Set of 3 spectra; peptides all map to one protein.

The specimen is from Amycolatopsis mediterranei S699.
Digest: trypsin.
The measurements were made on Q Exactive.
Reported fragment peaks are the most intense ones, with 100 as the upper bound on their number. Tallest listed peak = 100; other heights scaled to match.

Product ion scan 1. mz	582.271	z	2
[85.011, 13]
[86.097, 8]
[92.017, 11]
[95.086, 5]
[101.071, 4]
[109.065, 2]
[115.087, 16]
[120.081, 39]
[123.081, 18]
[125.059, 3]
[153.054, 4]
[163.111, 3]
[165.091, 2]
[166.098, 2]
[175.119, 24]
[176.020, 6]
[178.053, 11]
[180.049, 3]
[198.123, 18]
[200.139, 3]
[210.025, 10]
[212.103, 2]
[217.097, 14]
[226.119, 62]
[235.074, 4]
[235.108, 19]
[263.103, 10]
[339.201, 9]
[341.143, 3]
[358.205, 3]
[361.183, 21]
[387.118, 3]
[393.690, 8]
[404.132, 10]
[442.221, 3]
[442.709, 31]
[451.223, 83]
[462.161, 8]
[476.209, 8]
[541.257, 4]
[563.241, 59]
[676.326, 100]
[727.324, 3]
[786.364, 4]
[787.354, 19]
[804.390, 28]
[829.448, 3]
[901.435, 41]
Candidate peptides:
  FDPQLSDADR 99%
Explained peaks: 175.119 [y1] | 361.183 [y3] | 476.209 [y4] | 563.241 [y5] | 676.326 [y6] | 804.390 [y7] | 901.435 [y8] | 451.223 [y8^2+] | 263.103 [b2] | 787.354 [y7-17] | 393.690 [y7-18^2+] | 442.221 [y8-18^2+] | 442.709 [y8-17^2+] | 235.108 [a2] | 198.123 [int(PQ-28)] | 226.119 [int(PQ)] | 339.201 [int(PQL)] | 341.143 [int(DPQ)] | 86.097 [imm(L/I)] | 101.071 [imm(Q)] | 120.081 [imm(F)]

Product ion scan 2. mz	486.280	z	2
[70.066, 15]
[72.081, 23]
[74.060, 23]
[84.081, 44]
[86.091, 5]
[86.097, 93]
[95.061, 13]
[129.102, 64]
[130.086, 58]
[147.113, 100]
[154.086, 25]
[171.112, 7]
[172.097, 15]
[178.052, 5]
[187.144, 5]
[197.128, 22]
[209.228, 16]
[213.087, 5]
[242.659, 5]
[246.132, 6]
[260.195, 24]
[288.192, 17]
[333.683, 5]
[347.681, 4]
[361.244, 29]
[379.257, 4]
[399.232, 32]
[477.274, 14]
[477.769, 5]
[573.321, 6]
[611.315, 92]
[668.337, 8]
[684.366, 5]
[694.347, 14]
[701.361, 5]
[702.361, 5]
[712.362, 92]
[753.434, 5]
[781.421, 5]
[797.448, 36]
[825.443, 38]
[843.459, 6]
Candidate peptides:
  RLEPDTLK 99%
Explained peaks: 147.113 [y1] | 260.195 [y2] | 361.244 [y3] | 573.321 [y5] | 702.361 [y6] | 399.232 [b3] | 611.315 [b5] | 712.362 [b6] | 825.443 [b7] | 129.102 [y1-18] | 130.086 [y1-17] | 684.366 [y6-18] | 797.448 [y7-18] | 694.347 [b6-18] | 347.681 [b6-18^2+] | 477.274 [p-18^2+] | 477.769 [p-17^2+] | 213.087 [int(PD)] | 70.066 [imm(P)] | 74.060 [imm(T)] | 84.081 [imm(K-17)] | 86.097 [imm(L/I)]

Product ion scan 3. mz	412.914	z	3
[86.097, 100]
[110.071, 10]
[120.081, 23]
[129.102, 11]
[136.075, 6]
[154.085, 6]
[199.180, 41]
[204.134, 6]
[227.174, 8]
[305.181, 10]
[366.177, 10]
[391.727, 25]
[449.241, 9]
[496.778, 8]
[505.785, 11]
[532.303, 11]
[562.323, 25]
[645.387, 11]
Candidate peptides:
  ILLDHLVQTGK 99%
Explained peaks: 204.134 [y2] | 305.181 [y3] | 532.303 [y5] | 645.387 [y6] | 391.727 [y7^2+] | 449.241 [y8^2+] | 505.785 [y9^2+] | 562.323 [y10^2+] | 227.174 [b2] | 129.102 [y1-18] | 496.778 [y9-18^2+] | 199.180 [a2] | 366.177 [int(LDH)] | 86.097 [imm(L/I)] | 110.071 [imm(H)]

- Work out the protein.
  Glutamate dehydrogenase (RAM_35035, A0A9R0UC81).